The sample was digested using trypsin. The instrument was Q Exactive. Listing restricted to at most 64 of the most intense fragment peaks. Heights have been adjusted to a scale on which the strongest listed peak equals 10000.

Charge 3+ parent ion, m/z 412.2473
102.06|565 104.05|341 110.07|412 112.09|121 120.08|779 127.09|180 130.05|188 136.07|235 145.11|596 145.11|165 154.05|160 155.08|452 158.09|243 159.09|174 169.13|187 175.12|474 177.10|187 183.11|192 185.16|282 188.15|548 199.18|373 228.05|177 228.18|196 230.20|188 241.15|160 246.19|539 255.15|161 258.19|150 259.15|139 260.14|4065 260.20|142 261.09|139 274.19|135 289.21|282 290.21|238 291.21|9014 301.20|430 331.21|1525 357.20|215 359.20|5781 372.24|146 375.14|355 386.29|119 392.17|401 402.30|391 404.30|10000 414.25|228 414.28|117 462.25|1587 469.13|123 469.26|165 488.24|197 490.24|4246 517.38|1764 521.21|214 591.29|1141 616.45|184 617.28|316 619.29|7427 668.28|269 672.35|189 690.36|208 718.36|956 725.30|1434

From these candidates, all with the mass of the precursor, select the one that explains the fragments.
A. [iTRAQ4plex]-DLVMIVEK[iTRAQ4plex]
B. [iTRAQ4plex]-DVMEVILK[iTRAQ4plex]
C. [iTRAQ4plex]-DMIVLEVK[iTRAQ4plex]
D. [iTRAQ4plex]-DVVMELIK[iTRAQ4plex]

B: [iTRAQ4plex]-DVMEVILK[iTRAQ4plex]. Count of matched b and y ions: 2 for A, 9 for B, 2 for C and 6 for D.

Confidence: very high, 99%
Ion assignments: 102.06 is imm E; 104.05 is imm M; 145.11 is intact tag; 260.14 is b1; 261.09 is internal ME; 274.19 is y1-NH3; 291.21 is y1; 331.21 is a2; 359.20 is b2; 386.29 is y2-H2O; 404.30 is y2; 462.25 is a3; 490.24 is b3; 517.38 is y3; 591.29 is a4; 616.45 is y4; 619.29 is b4; 690.36 is a5; 718.36 is b5